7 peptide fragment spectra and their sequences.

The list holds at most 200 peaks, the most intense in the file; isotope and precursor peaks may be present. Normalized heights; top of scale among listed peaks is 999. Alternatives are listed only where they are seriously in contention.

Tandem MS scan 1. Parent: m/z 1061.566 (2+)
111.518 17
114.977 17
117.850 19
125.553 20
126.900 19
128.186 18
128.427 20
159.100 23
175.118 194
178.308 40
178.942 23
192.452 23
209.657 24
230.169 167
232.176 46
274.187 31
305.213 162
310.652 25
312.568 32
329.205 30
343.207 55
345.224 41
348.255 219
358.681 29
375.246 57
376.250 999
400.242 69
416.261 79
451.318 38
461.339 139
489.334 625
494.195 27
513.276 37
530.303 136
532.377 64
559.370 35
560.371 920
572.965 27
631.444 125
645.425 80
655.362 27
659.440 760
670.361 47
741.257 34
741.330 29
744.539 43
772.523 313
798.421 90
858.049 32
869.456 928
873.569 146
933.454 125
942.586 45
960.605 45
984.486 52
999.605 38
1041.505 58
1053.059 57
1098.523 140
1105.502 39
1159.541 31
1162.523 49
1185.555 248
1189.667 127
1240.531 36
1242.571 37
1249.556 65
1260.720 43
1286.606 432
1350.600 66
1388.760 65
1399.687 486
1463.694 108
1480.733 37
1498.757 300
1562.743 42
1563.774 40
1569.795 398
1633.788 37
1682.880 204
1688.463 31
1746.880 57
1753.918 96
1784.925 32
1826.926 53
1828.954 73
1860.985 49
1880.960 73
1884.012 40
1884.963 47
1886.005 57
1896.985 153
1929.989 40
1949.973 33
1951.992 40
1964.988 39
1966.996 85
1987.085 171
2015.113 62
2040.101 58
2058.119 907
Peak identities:
mz,ion
175.118,y1
274.187,y2
305.213,whole tag
345.224,y3
348.255,a1
376.250,b1
416.261,y4
461.339,a2
489.334,b2
513.276,y5-NH3
530.303,y5
532.377,a3
560.371,b3
631.444,a4
659.440,b4
670.361,y7-CH4SO
772.523,b5
798.421,y8-CH4SO
869.456,y9-CH4SO
873.569,b6
933.454,y9
942.586,b7-H2O
960.605,b7
984.486,y10-CH4SO
999.605,b8-H2O
1041.505,y11-CH4SO
1053.059,precursor-NH3 2+
1098.523,y12-CH4SO
1105.502,y11
1162.523,y12
1185.555,y13-CH4SO
1189.667,b10
1249.556,y13
1260.720,b11
1286.606,y14-CH4SO
1350.600,y14
1388.760,b12
1399.687,y15-CH4SO
1463.694,y15
1498.757,y16-CH4SO
1562.743,y16
1569.795,y17-CH4SO
1633.788,y17
1682.880,y18-CH4SO
1746.880,y18
1884.012,b18-CH4SO
1929.989,b18-H2O
Top candidate: [TMTpro]-AIAVLTSGGDAQGM[Oxidation]NAAVR, probability 99%
PTMs: a TMTpro tag on the N-terminus and oxidation on M14; Explained intensity: 74%; Protein match: ATP-dependent 6-phosphofructokinase, muscle type (Pfkm, P47857); Observed mass: 2121.117 Da; Order not shown by the fragments: G9-D10, G13-M14

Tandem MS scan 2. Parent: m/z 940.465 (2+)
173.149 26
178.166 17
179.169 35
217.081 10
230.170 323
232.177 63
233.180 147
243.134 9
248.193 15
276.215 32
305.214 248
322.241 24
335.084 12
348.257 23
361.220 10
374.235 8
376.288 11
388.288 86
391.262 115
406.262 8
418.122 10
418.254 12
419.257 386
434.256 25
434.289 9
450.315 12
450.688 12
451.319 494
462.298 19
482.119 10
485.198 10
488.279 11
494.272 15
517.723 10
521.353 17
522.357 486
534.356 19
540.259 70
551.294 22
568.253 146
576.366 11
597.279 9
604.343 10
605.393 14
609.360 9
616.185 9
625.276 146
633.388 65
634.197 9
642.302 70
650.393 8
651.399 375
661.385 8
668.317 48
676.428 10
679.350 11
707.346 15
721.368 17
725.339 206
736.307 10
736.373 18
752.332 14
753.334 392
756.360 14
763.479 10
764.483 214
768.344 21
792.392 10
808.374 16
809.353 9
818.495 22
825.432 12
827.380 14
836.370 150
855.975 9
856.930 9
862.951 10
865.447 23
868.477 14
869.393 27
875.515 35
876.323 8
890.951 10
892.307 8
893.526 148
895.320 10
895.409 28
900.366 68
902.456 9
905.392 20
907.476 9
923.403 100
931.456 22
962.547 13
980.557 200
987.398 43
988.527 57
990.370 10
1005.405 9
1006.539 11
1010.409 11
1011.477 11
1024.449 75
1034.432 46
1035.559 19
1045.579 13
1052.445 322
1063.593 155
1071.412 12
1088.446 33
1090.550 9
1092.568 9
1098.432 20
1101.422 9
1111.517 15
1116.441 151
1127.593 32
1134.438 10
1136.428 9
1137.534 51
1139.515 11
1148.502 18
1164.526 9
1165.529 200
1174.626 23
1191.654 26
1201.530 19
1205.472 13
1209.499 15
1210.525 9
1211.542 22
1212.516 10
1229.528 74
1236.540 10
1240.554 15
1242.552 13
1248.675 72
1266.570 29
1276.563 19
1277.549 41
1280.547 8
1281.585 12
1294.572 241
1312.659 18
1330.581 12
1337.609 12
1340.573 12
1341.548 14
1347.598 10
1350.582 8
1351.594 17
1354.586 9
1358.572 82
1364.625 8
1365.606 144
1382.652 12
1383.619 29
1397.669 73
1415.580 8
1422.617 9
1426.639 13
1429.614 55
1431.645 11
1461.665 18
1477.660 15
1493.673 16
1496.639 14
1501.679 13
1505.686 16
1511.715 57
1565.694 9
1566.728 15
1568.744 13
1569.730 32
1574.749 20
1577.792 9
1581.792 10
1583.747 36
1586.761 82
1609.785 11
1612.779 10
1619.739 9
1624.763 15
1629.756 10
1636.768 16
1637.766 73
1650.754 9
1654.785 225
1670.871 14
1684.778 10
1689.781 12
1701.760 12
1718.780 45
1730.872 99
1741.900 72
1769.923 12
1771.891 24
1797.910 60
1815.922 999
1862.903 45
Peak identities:
mz,ion
217.081,internal SE
243.134,internal EI
305.214,whole tag
335.084,internal C[+45.9877]GQ
391.262,a1
419.257,b1
434.289,y1-NH3
451.319,y1
482.119,internal C[+45.9877]GQM[+15.9949]
522.357,y2
540.259,a2
568.253,b2
597.279,a3
625.276,b3
633.388,y3-H2O
651.399,y3
725.339,a4
736.307,b4-NH3
753.334,b4
764.483,y4
836.370,b5-CH4SO
875.515,y5-H2O
893.526,y5
900.366,b5
923.403,b6-CH4SO
931.456,precursor-H2O 2+
962.547,y6-H2O
980.557,y6
987.398,b6
1052.445,b7-CH4SO
1063.593,y7-CH4SO
1088.446,a7
1098.432,b7-H2O
1116.441,b7
1127.593,y7
1165.529,b8-CH4SO
1191.654,y8-CH4SO
1201.530,a8
1229.528,b8
1248.675,y9-CH4SO
1294.572,b9-CH4SO
1330.581,a9
1341.548,b9-NH3
1358.572,b9
1365.606,b10-CH4SO
1397.669,y10-CH4SO
1429.614,b10
1461.665,y10
Top candidate: [+304.2071]-NC[+45.9877]GQM[+15.9949]SEIEAK[+304.2071], probability 90%
Protein match: Talin-1 (Tln1, P26039); Observed mass: 1878.915 Da

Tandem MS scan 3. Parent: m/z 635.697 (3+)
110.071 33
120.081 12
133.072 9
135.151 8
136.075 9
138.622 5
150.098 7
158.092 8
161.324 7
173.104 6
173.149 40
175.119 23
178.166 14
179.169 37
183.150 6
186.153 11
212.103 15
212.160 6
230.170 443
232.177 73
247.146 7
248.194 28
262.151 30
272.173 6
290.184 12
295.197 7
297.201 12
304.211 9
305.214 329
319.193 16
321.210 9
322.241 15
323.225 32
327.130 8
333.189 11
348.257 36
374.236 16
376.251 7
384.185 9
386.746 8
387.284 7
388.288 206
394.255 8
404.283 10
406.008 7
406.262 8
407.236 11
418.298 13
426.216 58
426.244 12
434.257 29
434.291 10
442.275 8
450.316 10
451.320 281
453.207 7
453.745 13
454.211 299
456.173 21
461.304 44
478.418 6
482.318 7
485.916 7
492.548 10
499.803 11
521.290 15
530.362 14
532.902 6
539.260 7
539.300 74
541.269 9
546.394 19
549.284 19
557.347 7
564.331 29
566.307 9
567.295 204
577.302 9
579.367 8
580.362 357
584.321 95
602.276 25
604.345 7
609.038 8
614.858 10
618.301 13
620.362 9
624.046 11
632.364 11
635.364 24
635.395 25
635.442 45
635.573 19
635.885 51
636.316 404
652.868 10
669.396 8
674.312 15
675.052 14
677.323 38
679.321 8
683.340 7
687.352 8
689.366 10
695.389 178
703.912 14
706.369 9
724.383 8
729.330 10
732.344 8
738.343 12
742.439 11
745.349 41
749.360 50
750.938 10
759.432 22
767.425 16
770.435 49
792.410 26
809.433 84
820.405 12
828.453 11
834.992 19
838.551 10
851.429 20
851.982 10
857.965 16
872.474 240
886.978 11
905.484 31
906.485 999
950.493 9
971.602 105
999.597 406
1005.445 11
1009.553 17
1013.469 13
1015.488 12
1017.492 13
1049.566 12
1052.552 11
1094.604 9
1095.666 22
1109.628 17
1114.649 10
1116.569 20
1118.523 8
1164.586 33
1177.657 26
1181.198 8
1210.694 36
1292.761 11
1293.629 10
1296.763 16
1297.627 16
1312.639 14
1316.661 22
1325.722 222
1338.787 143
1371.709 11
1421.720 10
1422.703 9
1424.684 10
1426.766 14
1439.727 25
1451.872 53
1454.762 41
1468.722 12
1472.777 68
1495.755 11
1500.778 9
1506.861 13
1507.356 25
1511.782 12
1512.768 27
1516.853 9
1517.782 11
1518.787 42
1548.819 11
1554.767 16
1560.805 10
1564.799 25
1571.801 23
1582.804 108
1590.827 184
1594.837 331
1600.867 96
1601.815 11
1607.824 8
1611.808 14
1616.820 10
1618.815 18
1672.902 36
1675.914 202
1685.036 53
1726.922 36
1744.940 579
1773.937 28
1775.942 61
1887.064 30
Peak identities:
mz,ion
135.151,tag reporter
212.103,internal PN
305.214,whole tag
327.130,internal PND
426.216,a1
434.291,y1-NH3
451.320,y1
453.745,y5 2+
454.211,b1
456.173,internal PNDE
530.362,internal K[+304.2071]P
539.300,a2
546.394,internal IK[+304.2071]
549.284,b2-H2O
567.295,b2
580.362,y2
695.389,y3
759.432,internal K[+304.2071]PND
792.410,y4-NH3
809.433,y4
906.485,y5
971.602,a3
999.597,b3
1210.694,b5
1325.722,b6
1338.787,y6
1426.766,a7
1451.872,y7
1454.762,b7
Top candidate: [+304.2071]-C[+45.9877]IK[+304.2071]PNDEK[+304.2071], probability 90%
Observed mass: 1904.069 Da

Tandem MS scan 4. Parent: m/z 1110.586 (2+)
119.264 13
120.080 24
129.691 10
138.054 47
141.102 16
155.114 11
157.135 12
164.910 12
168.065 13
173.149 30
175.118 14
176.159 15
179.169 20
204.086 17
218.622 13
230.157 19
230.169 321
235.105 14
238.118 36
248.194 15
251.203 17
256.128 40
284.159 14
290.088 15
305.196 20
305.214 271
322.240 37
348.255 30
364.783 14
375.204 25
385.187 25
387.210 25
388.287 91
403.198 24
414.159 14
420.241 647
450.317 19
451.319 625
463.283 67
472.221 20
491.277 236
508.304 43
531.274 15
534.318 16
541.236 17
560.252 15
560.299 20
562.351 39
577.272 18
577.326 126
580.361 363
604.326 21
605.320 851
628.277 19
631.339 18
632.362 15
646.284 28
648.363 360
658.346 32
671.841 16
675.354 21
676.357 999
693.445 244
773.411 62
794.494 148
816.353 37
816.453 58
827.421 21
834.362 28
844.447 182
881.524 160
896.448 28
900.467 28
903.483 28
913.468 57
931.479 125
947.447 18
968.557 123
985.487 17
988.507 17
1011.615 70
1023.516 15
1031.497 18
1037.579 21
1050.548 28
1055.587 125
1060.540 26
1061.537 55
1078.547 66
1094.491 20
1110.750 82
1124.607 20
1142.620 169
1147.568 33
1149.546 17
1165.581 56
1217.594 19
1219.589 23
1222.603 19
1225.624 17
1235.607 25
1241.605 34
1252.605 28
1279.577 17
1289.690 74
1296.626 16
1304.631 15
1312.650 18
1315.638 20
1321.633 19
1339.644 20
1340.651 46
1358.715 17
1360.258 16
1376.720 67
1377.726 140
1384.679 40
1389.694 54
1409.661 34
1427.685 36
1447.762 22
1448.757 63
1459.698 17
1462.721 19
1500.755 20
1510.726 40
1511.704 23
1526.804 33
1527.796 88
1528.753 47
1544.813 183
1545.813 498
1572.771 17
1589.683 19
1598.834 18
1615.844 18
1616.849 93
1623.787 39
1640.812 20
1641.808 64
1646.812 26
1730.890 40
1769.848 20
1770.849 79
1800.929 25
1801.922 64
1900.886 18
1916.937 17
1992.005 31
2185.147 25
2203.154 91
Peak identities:
mz,ion
120.080,immonium F
235.105,internal SF
238.118,internal PAS-H2O
256.128,internal PAS
305.214,whole tag
403.198,internal PASF
420.241,b1
451.319,y1
463.283,a2
491.277,b2
562.351,y2-H2O
577.326,a3
580.361,y2
605.320,b3
648.363,a4
658.346,b4-H2O
676.357,b4
693.445,y3
773.411,b5
794.494,y4
816.453,a6
827.421,b6-NH3
844.447,b6
881.524,y5
903.483,a7
913.468,b7-H2O
931.479,b7
968.557,y6
1037.579,y7-H2O
1050.548,a8
1055.587,y7
1060.540,b8-H2O
1078.547,b8
1124.607,y8-H2O
1142.620,y8
1147.568,b9-H2O
1165.581,b9
1252.605,b10
1289.690,y9
1321.633,b11-H2O
1339.644,b11
1358.715,y10-H2O
1376.720,y10
1409.661,b12-NH3
1447.762,y11
1526.804,y12-H2O
1527.796,y12-NH3
1544.813,y12
1598.834,y13-NH3
1615.844,y13
1623.787,b14-NH3
1640.812,b14
1769.848,b15
1800.929,y15
Top candidate: [TMTpro]-DANAPASFSSSSTLEK[TMTpro], probability 99%
PTMs: a TMTpro tag on the N-terminus and a TMTpro tag on K16; Explained intensity: 67%; Protein match: PRKC apoptosis WT1 regulator protein (Pawr, Q925B0); Observed mass: 2219.157 Da; Order not shown by the fragments: none

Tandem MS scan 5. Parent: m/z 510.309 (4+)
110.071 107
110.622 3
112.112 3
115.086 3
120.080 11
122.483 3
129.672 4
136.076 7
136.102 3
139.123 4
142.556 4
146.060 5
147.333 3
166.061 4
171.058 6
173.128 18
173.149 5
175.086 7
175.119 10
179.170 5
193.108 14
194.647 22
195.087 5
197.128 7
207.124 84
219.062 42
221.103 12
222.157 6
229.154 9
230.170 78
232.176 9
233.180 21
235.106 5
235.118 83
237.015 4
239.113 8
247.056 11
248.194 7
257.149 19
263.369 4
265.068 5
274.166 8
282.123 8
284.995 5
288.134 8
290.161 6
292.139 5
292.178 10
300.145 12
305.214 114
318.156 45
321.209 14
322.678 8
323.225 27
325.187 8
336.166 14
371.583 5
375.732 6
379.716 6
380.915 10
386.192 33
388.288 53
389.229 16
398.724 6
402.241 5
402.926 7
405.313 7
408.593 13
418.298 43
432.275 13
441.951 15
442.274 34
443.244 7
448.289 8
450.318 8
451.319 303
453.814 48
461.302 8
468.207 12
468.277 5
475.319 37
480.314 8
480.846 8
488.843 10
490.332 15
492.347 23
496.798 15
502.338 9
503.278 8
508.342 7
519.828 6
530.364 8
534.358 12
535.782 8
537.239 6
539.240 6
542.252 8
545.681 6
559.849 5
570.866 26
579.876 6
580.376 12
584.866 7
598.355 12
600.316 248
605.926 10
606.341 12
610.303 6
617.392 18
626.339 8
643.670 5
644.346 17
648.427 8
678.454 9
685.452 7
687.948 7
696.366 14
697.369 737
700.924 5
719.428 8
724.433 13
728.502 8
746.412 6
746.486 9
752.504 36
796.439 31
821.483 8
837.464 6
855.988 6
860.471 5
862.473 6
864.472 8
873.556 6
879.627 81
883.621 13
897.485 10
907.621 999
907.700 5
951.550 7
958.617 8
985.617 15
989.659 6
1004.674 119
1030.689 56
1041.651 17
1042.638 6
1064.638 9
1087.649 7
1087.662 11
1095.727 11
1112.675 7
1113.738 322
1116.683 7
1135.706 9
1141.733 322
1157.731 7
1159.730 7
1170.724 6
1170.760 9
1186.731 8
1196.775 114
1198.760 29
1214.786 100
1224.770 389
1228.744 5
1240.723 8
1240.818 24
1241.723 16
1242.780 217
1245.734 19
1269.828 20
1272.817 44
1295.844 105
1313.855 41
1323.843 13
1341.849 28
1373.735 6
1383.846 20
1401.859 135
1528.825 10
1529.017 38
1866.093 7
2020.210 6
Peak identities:
mz,ion
110.071,immonium H
197.128,internal VP
207.124,internal PH-CO
219.062,internal PC[+45.9877]-CO
221.103,internal HT-H2O
235.118,internal PH
239.113,internal HT
247.056,internal PC[+45.9877]
305.214,whole tag
318.156,internal PHT-H2O
336.166,internal PHT
398.724,y4 2+
418.298,b1
451.319,y1
475.319,b2
490.332,internal GK[+304.2071]
530.364,internal K[+304.2071]P
600.316,y2
697.369,y3
796.439,y4
879.627,a3
897.485,y5
907.621,b3
1004.674,b4
1113.738,a5
1141.733,b5
1214.786,a6
1224.770,b6-H2O
1242.780,b6
1313.855,a7
1323.843,b7-H2O
1341.849,b7
Top candidate: [+304.2071]-IGK[+304.2071]PHTVPC[+45.9877]K[+304.2071], probability 90%
Protein match: Small ribosomal subunit protein uS5 (Rps2, P25444); Observed mass: 2037.207 Da

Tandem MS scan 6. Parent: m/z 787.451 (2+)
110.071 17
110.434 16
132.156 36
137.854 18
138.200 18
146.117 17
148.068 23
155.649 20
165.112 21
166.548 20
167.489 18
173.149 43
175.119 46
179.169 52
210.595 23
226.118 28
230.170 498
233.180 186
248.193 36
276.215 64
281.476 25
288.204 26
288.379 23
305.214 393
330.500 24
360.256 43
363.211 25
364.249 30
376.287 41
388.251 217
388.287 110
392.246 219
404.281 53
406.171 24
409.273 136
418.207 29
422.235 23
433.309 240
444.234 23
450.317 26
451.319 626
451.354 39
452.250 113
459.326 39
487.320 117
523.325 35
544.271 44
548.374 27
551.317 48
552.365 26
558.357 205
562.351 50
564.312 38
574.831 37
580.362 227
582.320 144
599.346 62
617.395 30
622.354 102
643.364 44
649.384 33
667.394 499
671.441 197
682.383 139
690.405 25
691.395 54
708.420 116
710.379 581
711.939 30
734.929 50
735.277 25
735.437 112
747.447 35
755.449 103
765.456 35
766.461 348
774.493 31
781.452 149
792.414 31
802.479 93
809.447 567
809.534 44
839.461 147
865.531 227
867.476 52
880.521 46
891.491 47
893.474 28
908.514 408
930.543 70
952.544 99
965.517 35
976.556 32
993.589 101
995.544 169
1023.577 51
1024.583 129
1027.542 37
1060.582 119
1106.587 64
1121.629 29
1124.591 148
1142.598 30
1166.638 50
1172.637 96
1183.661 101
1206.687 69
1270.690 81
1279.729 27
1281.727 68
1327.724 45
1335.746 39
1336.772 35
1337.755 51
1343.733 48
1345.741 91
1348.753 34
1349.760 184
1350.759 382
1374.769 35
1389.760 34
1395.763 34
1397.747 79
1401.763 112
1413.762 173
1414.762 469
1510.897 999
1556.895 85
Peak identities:
mz,ion
305.214,whole tag
433.309,y1-H2O
451.319,y1
452.250,b1
487.320,b2-CH4SO
523.325,a2
551.317,b2
558.357,b3-CH4SO
562.351,y2-H2O
580.362,y2
622.354,b3
671.441,b4-CH4SO
690.405,y3-H2O
691.395,y3-NH3
708.420,y3
735.437,b4
755.449,precursor-CH4SO 2+
802.479,b5-CH4SO
839.461,y4
930.543,b6-CH4SO
952.544,y5
1023.577,y6
Top candidate: [TMTpro]-M[Oxidation]VALMQEK[TMTpro], probability 90%
PTMs: a TMTpro tag on the N-terminus, oxidation on M1 and a TMTpro tag on K8; Explained intensity: 23%; Observed mass: 1572.887 Da; Order not shown by the fragments: none

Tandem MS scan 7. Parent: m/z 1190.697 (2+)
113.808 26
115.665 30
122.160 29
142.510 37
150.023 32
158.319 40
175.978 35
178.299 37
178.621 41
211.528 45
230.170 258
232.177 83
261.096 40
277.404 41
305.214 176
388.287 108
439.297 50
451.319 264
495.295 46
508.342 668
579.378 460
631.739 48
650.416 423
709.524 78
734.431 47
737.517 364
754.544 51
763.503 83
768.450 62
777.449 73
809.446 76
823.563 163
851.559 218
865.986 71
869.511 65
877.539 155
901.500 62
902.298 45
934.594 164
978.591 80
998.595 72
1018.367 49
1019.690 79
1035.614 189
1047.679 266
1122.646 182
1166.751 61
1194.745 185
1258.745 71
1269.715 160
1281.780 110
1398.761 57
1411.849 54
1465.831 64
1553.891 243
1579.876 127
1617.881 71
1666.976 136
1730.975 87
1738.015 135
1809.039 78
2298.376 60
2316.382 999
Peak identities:
mz,ion
305.214,whole tag
451.319,y1
508.342,y2
579.378,y3
650.416,y4
709.524,a1
737.517,b1
763.503,y5
809.446,b9 2+
823.563,a2
851.559,b2
865.986,b10 2+
877.539,y6
901.500,b11 2+
934.594,b3-CH4SO
978.591,y7
998.595,b3
1035.614,y8
1047.679,b4-CH4SO
1122.646,y9
1194.745,b5-CH4SO
1258.745,b5
1269.715,y10
1281.780,b6-CH4SO
1465.831,y12-CH4SO
1553.891,b9-CH4SO
1579.876,y13-CH4SO
1617.881,b9
1666.976,b10-CH4SO
1730.975,b10
1738.015,b11-CH4SO
Top candidate: [TMTpro]-K[TMTpro]NM[Oxidation]LFSGTNIAAGK[TMTpro], probability 99%
PTMs: a TMTpro tag on the N-terminus, a TMTpro tag on K1, oxidation on M3 and a TMTpro tag on K14; Explained intensity: 67%; Observed mass: 2379.379 Da; Order not shown by the fragments: none

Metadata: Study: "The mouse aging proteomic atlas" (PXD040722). Sample species: Mus musculus. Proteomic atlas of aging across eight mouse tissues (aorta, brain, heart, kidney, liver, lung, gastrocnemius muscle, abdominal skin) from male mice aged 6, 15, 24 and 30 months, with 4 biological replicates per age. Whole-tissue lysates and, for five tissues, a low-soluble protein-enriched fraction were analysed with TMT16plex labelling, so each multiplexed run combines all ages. Protease used: trypsin. Tandem mass spectra were obtained on Orbitrap Fusion Lumos.